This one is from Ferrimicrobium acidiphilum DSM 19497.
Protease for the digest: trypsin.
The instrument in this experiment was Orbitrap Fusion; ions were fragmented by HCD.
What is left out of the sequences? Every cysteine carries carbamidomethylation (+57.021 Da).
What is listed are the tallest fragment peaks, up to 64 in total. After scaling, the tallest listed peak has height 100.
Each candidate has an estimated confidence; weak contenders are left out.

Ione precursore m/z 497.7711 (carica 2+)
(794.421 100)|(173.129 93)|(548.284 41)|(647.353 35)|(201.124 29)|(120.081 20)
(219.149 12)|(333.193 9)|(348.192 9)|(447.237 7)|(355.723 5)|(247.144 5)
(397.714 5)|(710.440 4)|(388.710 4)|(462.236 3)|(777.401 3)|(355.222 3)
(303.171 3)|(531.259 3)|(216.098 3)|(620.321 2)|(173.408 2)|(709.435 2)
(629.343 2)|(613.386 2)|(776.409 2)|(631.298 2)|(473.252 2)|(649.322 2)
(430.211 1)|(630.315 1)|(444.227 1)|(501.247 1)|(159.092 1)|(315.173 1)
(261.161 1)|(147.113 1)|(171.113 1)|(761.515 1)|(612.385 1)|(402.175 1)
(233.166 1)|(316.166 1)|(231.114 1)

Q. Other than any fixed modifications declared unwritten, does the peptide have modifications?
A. None.

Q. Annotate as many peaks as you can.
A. 147.113 y1, 333.193 y2, 447.237 y3, 548.284 y4, 647.353 y5, 794.421 y6, 397.714 y6++, 201.124 b2, 348.192 b3, 316.166 y2-NH3, 430.211 y3-NH3, 531.259 y4-NH3, 629.343 y5-H2O, 315.173 y5-H2O++, 776.409 y6-H2O, 777.401 y6-NH3, 388.710 y6-H2O++, 173.129 a2, 216.098 TN internal, 219.149 FV-CO internal, 233.166 LF-CO internal, 247.144 FV internal, 261.161 LF internal, 402.175 TNW internal, 462.236 FVTN internal, 501.247 VTNW internal, 120.081 imm F, 159.092 imm W

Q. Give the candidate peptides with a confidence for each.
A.
  SLFVTNWK, 0.99

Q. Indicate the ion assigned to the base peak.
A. You are looking at y6 at m/z 794.421, which corresponds to the last 6 residues (FVTNWK), charge 1+.

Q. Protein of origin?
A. Cytochrome bc1 complex Rieske iron-sulfur subunit (aioB, A0A0D8FXA0), residues 143 to 150.

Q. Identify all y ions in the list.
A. y1, y2, y3, y4, y5 and y6.